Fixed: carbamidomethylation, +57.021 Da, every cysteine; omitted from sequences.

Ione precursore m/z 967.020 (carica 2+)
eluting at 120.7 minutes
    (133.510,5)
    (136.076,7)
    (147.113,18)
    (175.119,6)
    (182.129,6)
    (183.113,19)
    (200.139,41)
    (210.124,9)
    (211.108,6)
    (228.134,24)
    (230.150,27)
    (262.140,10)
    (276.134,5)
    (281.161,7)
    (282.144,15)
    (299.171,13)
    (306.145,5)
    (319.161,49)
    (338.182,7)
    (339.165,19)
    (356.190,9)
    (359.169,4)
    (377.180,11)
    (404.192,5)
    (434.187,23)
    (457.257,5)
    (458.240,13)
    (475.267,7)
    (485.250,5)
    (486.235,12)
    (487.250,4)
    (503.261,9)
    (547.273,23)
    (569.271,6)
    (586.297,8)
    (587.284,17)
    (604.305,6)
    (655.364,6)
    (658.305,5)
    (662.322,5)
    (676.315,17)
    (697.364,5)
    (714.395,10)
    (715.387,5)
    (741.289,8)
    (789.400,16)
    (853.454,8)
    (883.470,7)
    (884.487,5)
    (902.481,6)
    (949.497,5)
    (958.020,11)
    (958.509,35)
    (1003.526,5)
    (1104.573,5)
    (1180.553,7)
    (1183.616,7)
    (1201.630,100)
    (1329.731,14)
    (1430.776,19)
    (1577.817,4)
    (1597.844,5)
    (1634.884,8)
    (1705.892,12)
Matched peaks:
147.113	y1+ +K
262.140	y2+ +D
319.161	y3+ +G
434.187	y4+ +D
547.273	y5+ +L
676.315	y6+ +E
789.400	y7+ +I
902.481	y8+ +I
1003.526	y9+ +T
1104.573	y10+ +T
1201.630	y11+ +P
1329.731	y12+ +K
1430.776	y13+ +T
1705.892	y16+ +AGF
853.454	y16++
228.134	b2+ +QV
299.171	b3+ +A
356.190	b4+ +G
503.261	b5+ +F
604.305	b6+ +T
658.305	y6-H2O+
1183.616	y11-H2O+
210.124	b2-H2O+
211.108	b2-NH3+
281.161	b3-H2O+
282.144	b3-NH3+
338.182	b4-H2O+
339.165	b4-NH3+
485.250	b5-H2O+
486.235	b5-NH3+
586.297	b6-H2O+
587.284	b6-NH3+
714.395	b7-H2O+
1597.844	b15-NH3+
200.139	a2+
475.267	a5+
958.020	precursor-H2O++
958.509	precursor-NH3++
230.150	internal-TK
276.134	internal-AGF
306.145	internal-GFT
377.180	internal-AGFT
655.364	internal-PTTIIE
Possible sequences:
* QVAGFTKPTTIIELDGDK: 99%
Molecular formula: C86H141N21O29
Theoretical neutral mass: 1932.0204 Da
Explained intensity: 83%
Bond coverage: 16 of 17
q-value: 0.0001
Neutral mass: 1932.025 Da

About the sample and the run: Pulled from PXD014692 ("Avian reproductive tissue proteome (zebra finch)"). organism=Taeniopygia guttata. Peptides were produced with trypsin as the protease. Instrument used: Q Exactive. Fragmentation used: HCD.